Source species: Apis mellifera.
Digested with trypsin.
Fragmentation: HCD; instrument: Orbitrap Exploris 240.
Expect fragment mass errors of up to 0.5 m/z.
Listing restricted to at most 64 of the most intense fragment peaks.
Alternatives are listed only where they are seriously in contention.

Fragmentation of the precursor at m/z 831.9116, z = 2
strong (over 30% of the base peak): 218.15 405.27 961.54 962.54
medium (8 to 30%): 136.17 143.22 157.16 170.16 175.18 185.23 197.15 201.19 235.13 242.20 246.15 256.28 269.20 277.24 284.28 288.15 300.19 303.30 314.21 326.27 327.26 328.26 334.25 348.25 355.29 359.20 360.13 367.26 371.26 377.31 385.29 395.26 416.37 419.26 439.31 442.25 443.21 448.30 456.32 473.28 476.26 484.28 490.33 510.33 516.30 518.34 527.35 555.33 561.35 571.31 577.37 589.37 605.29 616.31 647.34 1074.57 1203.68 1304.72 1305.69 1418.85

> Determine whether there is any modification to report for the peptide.
No, there is none to report.

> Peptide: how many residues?
Number of residues: 14.

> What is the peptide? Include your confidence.
NMLTEIPENFGELR (0.99)

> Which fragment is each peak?
157.16	y1-H2O
175.18	y1
218.15	a2
246.15	b2
288.15	y2
359.20	b3
360.13	b3 iso1
442.25	b4-H2O
456.32	y4-H2O
561.35	a5
571.31	b5-H2O
589.37	b5
961.54	y8
962.54	y8 iso1
1074.57	y9
1203.68	y10
1304.72	y11
1305.69	y11 iso1